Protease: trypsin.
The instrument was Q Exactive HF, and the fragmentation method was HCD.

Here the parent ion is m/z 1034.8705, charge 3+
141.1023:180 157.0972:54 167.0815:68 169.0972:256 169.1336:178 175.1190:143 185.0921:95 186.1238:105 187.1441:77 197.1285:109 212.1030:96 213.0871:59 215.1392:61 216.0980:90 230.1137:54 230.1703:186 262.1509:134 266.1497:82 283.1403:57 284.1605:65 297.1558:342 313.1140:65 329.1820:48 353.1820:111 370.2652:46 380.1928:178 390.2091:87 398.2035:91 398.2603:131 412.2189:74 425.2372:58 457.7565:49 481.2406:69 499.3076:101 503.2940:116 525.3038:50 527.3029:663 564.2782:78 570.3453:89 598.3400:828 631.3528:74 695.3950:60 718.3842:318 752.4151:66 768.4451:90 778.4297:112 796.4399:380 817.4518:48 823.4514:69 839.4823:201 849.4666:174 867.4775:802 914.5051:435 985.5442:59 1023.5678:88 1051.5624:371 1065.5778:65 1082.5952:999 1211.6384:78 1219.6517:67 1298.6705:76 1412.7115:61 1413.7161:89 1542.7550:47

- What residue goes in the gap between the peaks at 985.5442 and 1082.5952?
  Gap 97.0510: proline (P), residue mass 97.0528.

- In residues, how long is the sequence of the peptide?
  Length: 28 residues.

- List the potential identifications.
  [TMT6plex]-PAEAPTAPSPAQTLENSEPAPVSQLQSR
Confidence: 99%

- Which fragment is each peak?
  175.1190  y1
262.1509  y2
390.2091  y3
503.2940  y4
631.3528  y5
718.3842  y6
817.4518  y7
914.5051  y8
457.7565  y8^2+
985.5442  y9
1082.5952  y10
1211.6384  y11
1298.6705  y12
1412.7115  y13
398.2603  b2
527.3029  b3
598.3400  b4
695.3950  b5
796.4399  b6
867.4775  b7
1051.5624  b9
1219.6517  b11
1065.5778  y10-NH3
778.4297  b6-H2O
849.4666  b7-H2O
370.2652  a2
499.3076  a3
570.3453  a4
768.4451  a6
839.4823  a7
1023.5678  a9
141.1023  int(AP-CO)
157.0972  int(PS-CO)
167.0815  int(PS-H2O)
169.0972  int(AP)
169.1336  int(PV-CO)
185.0921  int(PS)
187.1441  int(TL-CO)
197.1285  int(PV)
212.1030  int(QT-H2O)
215.1392  int(TL)
216.0980  int(SQ)
230.1137  int(QT)
266.1497  int(PAP)
284.1605  int(PVS)
297.1558  int(PAQ)
329.1820  int(SQL)
353.1820  int(APSP)
398.2035  int(PAQT)
412.2189  int(PVSQ)
481.2406  int(PSPAQ)
525.3038  int(PVSQL)
230.1703  cleaved tag
1413.7161  y13 13C